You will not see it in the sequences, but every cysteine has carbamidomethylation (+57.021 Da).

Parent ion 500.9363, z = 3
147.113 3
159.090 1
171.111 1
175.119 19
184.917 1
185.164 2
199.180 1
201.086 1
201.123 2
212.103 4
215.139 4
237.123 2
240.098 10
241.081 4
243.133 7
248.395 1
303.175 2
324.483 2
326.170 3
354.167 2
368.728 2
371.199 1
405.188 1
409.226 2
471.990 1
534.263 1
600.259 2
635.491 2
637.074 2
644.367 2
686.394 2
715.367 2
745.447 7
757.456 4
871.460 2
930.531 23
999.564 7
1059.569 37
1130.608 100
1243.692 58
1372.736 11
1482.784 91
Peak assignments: 175.119 y1, 303.175 y2, 409.226 y6 2+, 930.531 y7, 1059.569 y8, 1130.608 y9, 1243.692 y10, 1372.736 y11, 240.098 b2-H2O, 241.081 b2-NH3, 354.167 b3-NH3, 534.263 b9-H2O 2+, 201.086 internal AE, 215.139 internal EI-CO, 243.133 internal EI
Shortlist:
  QEIAEINRMIQR	near certain
Mods: none | Mass error: -0.5 ppm | Explained intensity: 65% | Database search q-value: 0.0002

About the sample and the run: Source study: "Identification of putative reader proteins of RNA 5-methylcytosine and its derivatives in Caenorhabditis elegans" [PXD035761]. Sample from Caenorhabditis elegans. Enzyme used for proteolysis: trypsin. Data were collected on Q Exactive. Fragments with a clear isotope pattern were recalculated as singly charged ions.